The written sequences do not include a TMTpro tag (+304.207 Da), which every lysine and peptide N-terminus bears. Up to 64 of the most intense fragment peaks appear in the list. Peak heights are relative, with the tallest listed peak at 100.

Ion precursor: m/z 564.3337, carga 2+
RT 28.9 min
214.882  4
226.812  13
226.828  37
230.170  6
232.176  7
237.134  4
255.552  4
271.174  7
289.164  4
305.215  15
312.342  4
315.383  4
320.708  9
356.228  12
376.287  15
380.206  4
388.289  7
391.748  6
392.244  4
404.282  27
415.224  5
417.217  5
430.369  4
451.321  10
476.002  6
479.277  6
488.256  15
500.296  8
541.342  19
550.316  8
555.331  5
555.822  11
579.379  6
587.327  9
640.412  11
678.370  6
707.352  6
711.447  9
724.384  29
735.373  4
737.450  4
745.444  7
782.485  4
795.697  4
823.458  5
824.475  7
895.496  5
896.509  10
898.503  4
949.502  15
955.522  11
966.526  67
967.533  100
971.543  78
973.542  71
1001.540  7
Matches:
#1 VHVAAGNR (prob. 99%)
Error: -0.3 ppm
Intensity explained: 26%
Bond coverage: 6 of 7
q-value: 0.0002
Source protein: Uncharacterized protein (Bd1160, Q6MNS7)
Protein positions: 321-328
Taxon: Bdellovibrio bacteriovorus
Observed mass: 1126.653 Da
Residues whose order the peaks leave open: N7-R8
Explained peaks: [(289.164, "y2"), (305.215, "cleaved tag"), (356.228, "b4²⁺"), (376.287, "a1"), (391.748, "b5²⁺"), (404.282, "b1"), (417.217, "y4"), (488.256, "y5"), (541.342, "b2"), (555.331, "prec-H2O²⁺"), (555.822, "prec-NH3²⁺"), (587.327, "y6"), (640.412, "b3"), (707.352, "y7-NH3"), (711.447, "b4"), (724.384, "y7"), (782.485, "b5")]

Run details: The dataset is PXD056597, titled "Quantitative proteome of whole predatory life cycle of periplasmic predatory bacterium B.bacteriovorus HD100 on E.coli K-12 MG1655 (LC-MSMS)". Organism: Bdellovibrio bacteriovorus HD100. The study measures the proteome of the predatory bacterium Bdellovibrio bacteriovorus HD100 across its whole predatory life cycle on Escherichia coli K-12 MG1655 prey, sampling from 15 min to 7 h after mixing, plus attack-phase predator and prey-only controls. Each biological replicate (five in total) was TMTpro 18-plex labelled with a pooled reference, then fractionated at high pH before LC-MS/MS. Conditions of this sample: strain: HD100 and K-12 MG1655; material: cell pellet; genotype: wild type; medium: Ca/HEPES buffer. Proteins were proteolysed with trypsin. Run on Orbitrap Fusion Lumos.